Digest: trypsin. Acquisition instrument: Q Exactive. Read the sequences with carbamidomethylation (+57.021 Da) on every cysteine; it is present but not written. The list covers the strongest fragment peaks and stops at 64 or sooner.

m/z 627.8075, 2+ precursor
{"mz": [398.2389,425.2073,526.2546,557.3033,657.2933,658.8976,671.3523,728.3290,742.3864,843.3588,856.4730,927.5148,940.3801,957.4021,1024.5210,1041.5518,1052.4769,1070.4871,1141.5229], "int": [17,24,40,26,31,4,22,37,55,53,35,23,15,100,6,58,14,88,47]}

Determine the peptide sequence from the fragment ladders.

Precursor m/z 627.8075, charge 2+, neutral mass 1253.600 Da.

y fragments, read from the C-terminus, starting with one water and one proton (19.018):
y(n) 425.2073: +406.1895 = a stretch of undetermined residues
y(n) 526.2546: +101.0473 = T
y(n) 657.2933: +131.0387 = M
y(n) 728.3290: +71.0357 = A
y(n) 843.3588: +115.0298 = D
y(n) 957.4021: +114.0433 = N
y(n) 1070.4871: +113.0850 = L/I
y(n) 1141.5229: +71.0358 = A
Gap from the last y ion to MH+: 113.08 = L/I

So far the sequence reads LALNDAMT[406.1895 Da], with masses in place of the unread parts. L stands for leucine or isoleucine, which have the same mass.

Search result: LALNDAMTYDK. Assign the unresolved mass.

The gap of 406.1895 is YDK, calculated 406.185.
The peptide's calculated mass is 1253.596 Da.

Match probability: 0.99
Interpreted peaks:
425.2073 y3
526.2546 y4
657.2933 y5
728.3290 y6
843.3588 y7
940.3801 y8-NH3
957.4021 y8
1052.4769 y9-H2O
1070.4871 y9
1141.5229 y10
Probably co-isolated: VINALANPIDGR/2 at m/z 626.86, with b4 398.2389, y5 557.3033, y6 671.3523, y7 742.3864